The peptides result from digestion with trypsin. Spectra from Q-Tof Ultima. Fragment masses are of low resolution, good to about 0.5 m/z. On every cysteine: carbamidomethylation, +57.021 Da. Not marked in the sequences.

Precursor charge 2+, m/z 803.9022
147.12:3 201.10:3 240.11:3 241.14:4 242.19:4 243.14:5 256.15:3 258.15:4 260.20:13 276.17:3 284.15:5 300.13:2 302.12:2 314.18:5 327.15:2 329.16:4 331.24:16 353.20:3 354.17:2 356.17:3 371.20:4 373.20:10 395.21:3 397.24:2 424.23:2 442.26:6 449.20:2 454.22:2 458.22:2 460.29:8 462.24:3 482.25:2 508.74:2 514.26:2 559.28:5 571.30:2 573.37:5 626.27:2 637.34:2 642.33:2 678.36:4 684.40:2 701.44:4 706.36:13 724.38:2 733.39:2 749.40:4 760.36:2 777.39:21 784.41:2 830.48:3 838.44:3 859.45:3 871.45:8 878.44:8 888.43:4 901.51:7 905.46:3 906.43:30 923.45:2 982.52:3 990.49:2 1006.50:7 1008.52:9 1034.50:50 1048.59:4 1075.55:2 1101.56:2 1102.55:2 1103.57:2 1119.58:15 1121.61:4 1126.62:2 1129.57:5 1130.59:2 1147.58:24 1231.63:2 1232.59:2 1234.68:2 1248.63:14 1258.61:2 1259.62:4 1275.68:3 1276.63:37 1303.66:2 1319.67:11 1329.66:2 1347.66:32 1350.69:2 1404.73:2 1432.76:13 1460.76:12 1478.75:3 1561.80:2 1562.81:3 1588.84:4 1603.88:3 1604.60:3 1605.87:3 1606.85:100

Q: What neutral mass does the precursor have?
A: It comes to 1605.790 Da, via (m/z − 1.00728) × 2.

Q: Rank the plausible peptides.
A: TRDWFAEQLEALK
Posterior probability: 99%

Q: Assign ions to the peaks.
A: y(1) 147.12; b(2)-H2O 240.11; b(2)-NH3 241.14; y(2)-NH3 243.14; b(2) 258.15; y(2) 260.20; y(3)-NH3 314.18; y(3) 331.24; b(3)-NH3 356.17; b(3) 373.20; y(4) 460.29; b(4) 559.28; y(5) 573.37; a(5) 678.36; y(6)-NH3 684.40; y(6) 701.44; b(5) 706.36; a(6) 749.40; b(6)-NH3 760.36; b(6) 777.39; y(7) 830.48; a(7) 878.44; b(7)-H2O 888.43; y(8) 901.51; b(7) 906.43; a(8) 1006.50; b(8) 1034.50; y(9) 1048.59; a(9) 1119.58; b(9)-H2O 1129.57; b(9) 1147.58; y(10) 1234.68; a(10) 1248.63; b(10)-H2O 1258.61; b(10)-NH3 1259.62; b(10) 1276.63; a(11) 1319.67; b(11)-H2O 1329.66; b(11) 1347.66; a(12) 1432.76; b(12) 1460.76

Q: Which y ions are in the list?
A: y1, y2, y3, y4, y5, y6, y7, y8, y9 and y10.

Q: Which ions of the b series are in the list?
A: b2, b3, b4, b5, b6, b7, b8, b9, b10, b11 and b12.